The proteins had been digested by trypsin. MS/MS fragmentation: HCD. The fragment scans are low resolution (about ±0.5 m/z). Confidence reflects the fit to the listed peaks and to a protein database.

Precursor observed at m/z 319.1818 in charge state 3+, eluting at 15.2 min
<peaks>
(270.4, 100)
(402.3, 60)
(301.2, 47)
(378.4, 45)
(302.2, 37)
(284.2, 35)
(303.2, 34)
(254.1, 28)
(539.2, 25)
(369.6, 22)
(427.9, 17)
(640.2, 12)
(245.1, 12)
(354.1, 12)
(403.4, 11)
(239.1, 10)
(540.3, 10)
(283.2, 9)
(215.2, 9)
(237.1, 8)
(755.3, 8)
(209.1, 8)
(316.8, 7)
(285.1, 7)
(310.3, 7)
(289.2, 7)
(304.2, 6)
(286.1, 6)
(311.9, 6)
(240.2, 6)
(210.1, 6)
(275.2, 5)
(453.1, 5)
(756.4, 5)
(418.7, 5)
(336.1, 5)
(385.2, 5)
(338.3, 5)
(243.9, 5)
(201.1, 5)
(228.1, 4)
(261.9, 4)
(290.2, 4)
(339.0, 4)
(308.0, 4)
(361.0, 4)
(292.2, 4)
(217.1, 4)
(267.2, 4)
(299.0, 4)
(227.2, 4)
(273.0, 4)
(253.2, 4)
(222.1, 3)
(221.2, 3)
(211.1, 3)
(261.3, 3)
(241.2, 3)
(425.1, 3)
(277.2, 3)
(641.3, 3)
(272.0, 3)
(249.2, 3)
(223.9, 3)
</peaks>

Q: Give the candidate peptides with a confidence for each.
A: TVDTHVKR - secure, 99%

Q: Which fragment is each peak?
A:
402.3	y3
539.2	y4
270.4	y4++
640.2	y5
755.3	y6
378.4	y6++
427.9	y7++
201.1	b2
369.6	y6-NH3++ or y6-H2O++
403.4	y3 M+1
540.3	y4 M+1
641.3	y5 M+1